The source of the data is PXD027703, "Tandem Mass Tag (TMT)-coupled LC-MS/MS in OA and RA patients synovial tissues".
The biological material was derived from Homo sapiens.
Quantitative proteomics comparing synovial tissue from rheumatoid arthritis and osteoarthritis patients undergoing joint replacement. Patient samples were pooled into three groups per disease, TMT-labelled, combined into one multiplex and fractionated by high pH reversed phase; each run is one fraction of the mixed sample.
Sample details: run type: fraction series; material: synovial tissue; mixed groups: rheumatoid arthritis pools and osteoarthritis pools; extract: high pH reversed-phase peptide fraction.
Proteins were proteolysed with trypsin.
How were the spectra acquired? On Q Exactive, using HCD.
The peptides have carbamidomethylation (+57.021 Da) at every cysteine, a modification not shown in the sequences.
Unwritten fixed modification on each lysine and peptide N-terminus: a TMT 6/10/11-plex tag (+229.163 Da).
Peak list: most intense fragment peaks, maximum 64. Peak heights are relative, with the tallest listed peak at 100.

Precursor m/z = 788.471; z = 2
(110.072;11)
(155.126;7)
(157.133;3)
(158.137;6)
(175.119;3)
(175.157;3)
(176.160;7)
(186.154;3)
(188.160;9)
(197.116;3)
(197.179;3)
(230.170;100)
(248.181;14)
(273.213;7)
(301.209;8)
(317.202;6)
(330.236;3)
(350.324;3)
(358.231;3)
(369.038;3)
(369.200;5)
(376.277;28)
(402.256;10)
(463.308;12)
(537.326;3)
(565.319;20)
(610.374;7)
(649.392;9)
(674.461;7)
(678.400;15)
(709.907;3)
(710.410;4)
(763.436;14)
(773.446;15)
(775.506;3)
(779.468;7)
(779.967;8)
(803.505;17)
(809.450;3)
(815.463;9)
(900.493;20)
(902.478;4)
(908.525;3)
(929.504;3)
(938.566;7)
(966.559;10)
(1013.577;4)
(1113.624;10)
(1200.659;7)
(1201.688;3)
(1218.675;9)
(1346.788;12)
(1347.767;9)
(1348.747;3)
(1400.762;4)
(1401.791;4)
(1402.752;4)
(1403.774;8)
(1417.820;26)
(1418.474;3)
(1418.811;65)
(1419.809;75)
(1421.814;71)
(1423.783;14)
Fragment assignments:
y1 +K: 376.277
y2 +S: 463.308
y3 +F: 610.374
y4 +Y: 773.446
y5 +E: 902.478
b1 +S: 317.202
b2 +K: 674.461
b3 +E: 803.505
b4 +Y: 966.559
b5 +F: 1113.624
b6 +S: 1200.659
a3: 775.506
a4: 938.566
precursor-H2O++: 779.468
precursor-NH3++: 779.967
tag ion: 230.170
Suggested sequence: SKEYFSK (99%)
Modifications: only the fixed ones
Calculated monoisotopic mass: 1574.9277 Da
Bonds covered: 6 of 6
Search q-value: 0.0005
Precursor neutral mass: 1574.927 Da